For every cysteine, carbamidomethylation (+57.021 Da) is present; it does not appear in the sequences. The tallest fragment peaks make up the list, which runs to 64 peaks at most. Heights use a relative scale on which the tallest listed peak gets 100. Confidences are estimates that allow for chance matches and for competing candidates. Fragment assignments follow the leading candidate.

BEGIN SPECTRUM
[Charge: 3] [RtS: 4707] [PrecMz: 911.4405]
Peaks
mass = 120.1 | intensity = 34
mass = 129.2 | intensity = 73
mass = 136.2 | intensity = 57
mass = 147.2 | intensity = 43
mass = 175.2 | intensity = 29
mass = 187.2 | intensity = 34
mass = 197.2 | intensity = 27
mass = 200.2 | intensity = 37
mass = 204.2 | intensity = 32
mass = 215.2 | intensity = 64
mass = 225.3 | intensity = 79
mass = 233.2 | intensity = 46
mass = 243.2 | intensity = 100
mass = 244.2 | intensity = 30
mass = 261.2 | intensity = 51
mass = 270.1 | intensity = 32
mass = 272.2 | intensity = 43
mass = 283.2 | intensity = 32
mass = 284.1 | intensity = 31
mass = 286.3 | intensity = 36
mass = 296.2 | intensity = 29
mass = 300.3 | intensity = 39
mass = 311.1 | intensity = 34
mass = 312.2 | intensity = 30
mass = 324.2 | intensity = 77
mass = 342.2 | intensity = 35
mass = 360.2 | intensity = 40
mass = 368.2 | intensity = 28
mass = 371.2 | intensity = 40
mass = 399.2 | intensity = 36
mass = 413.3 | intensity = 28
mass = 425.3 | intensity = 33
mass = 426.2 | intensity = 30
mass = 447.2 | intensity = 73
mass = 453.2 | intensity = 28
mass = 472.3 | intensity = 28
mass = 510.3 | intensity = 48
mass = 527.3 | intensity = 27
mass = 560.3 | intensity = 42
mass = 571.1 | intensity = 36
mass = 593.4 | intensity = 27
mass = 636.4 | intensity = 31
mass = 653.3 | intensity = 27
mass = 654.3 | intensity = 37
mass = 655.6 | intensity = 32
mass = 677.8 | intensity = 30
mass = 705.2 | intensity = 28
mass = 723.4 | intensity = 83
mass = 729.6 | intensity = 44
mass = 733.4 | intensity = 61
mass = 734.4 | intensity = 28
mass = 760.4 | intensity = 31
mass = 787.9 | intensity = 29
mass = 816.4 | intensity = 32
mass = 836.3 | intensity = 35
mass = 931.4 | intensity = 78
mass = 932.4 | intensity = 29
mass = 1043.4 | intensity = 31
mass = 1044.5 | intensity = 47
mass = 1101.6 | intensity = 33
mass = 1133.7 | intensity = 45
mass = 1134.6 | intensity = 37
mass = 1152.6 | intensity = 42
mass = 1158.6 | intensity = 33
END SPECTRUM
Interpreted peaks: y1 +K at 147.2; y9 at 931.4; y11 +GI at 1101.6; y16++ at 787.9; b7 at 733.4; b11 at 1158.6; b16++ at 816.4; y1-H2O at 129.2; a3 at 283.2; y10 or b10 at 1044.5; imm. Y at 136.2; b7 isotope at 734.4; y9 isotope at 932.4
Top hit: [-17.0265]-QAQDGHLPTLNLTASTGISDTSYSGSK
Estimated confidence: fairly confident, 90%
Modified residues: cyclisation to pyroglutamate on the N-terminus | Molecular formula: C115H182N32O45 | Calculated mass: 2731.2937 Da | Backbone bonds with an ion: 5 of 26 | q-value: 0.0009 | Observed mass: 2731.300 Da | Stretches of unproven order: Q1-L7, P8-N11, L12-T16, G17-I18, S19-S26

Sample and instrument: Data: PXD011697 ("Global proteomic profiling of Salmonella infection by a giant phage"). Conditions of this sample: organism: Salmonella enterica serovar Typhimurium; material: cells; medium: M9CA medium with glucose. Proteolysis: trypsin. MS used: Orbitrap Fusion Lumos. Fragment masses are of low resolution, good to about 0.5 m/z.